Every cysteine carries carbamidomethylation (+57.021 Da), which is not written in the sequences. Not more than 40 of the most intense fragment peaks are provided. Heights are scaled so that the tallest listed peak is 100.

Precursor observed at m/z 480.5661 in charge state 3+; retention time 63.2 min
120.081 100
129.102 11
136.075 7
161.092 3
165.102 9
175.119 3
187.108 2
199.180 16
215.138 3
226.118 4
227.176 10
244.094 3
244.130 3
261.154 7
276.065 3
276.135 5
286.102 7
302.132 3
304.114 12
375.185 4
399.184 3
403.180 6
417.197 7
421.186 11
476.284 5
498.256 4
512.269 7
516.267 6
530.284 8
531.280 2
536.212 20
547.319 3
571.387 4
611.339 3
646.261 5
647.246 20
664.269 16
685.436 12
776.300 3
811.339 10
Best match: ILTSDVFQDCNK (secure, 99%)
Modified residues: only the fixed ones; Bonds covered: 7 of 11; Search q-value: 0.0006; Measured neutral mass: 1438.676 Da; Stretches of unproven order: T3-D5, N11-K12
Marked peaks: 261.154 (y2), 421.186 (y3), 536.212 (y4), 664.269 (y5), 811.339 (y6), 227.176 (b2), 530.284 (b5), 129.102 (y1-H2O), 244.130 (y2-NH3), 646.261 (y5-H2O), 647.246 (y5-NH3), 512.269 (b5-H2O), 611.339 (b6-H2O), 199.180 (a2), 215.138 (internal-LT), 244.094 (internal-QD), 276.065 (internal-DC), 276.135 (internal-FQ), 286.102 (internal-TSD-H2O), 302.132 (internal-SDV), 304.114 (internal-TSD), 403.180 (internal-TSDV), 417.197 (internal-LTSD), 120.081 (Imm-F)

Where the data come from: The sample material stems from Homo sapiens. The sample: material: L-PRF conditioned medium; extract: conditioned medium, 3 kDa ultrafiltration. Protease for the digest: trypsin. These are HCD spectra acquired on LTQ Orbitrap Elite.